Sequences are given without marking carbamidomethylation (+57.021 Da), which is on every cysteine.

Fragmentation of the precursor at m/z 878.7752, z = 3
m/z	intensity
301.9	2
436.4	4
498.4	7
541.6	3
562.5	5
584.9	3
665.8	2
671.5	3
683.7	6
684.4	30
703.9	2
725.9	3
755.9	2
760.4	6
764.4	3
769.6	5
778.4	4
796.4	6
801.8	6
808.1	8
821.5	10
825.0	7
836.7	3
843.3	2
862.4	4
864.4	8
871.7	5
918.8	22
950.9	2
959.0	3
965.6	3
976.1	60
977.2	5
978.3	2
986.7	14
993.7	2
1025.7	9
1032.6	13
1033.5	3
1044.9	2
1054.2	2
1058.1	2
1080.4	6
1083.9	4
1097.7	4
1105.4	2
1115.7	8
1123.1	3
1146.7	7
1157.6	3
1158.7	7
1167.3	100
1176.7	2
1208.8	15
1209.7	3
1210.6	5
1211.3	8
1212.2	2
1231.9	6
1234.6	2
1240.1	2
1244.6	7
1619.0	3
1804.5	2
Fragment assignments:
1167.3,y21++
976.1,y18++
684.4,b5
918.8,y17++
1208.8,b21++
986.7,y9
1025.7,y19++
1115.7,y10
825.0,b14++
1244.6,b22++
1231.9,y22++
562.5,y5
871.7,y8
769.6,y14++
436.4,y8++
671.5,y12++
703.9,b12++
1176.7,b10-H2O
Leading candidate: [Carbamyl]-EEPWVDPNSPVLLEDPVLCALAK (80%)
Observed mass: 2633.304 Da

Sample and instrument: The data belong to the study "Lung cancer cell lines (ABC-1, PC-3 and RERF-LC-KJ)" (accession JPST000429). Taxon: Homo sapiens. Sample details: strain: PC-3; material: cells; health: lung adenocarcinoma. Proteolysis: trypsin. Spectra were recorded on LTQ Orbitrap using CID fragmentation. Low-resolution MS/MS; allow 0.5 m/z on fragment masses.